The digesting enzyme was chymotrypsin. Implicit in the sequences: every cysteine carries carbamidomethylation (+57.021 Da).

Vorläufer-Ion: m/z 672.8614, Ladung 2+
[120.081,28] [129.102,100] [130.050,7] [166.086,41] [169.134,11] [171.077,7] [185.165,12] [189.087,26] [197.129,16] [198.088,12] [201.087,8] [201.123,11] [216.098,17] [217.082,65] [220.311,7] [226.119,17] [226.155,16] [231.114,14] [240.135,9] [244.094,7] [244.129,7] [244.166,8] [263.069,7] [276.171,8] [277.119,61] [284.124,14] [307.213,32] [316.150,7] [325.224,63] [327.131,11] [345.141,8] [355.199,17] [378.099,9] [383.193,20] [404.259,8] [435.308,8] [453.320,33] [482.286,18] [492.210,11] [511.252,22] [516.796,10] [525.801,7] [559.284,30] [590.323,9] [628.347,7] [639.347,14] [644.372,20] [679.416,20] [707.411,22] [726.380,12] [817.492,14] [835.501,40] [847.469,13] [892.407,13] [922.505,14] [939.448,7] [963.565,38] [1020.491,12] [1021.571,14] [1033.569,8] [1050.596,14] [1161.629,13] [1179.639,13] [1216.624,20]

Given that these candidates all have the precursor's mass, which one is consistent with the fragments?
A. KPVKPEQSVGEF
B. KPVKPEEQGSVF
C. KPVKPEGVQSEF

Candidate C. Matches among the b and y ions: 12 for A, 10 for B and 14 for C.

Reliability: 99%
Marked peaks: y1 166.09; y8 892.41; y11 1216.62; b2 226.16; b3 325.22; b4 453.32; b6 679.42; b8 835.50; b9 963.57; b9 2+ 482.29; b10 1050.60; b10 2+ 525.80; b11 1179.64; b11 2+ 590.32; y2-H2O 277.12; y4-H2O 492.21; b3-H2O 307.21; b4-H2O 435.31; b8-H2O 817.49; b10-NH3 1033.57; b10-H2O 2+ 516.80; b11-H2O 1161.63; internal PV-CO 169.13; internal SE-CO 189.09; internal PV 197.13; internal QS-H2O 198.09; internal QS 216.10; internal SE 217.08; internal PEG 284.12; internal QSE-H2O 327.13; internal QSE 345.14; internal KPE 355.20; internal PEGV 383.19; internal PEGVQ 511.25; imm(F) 120.08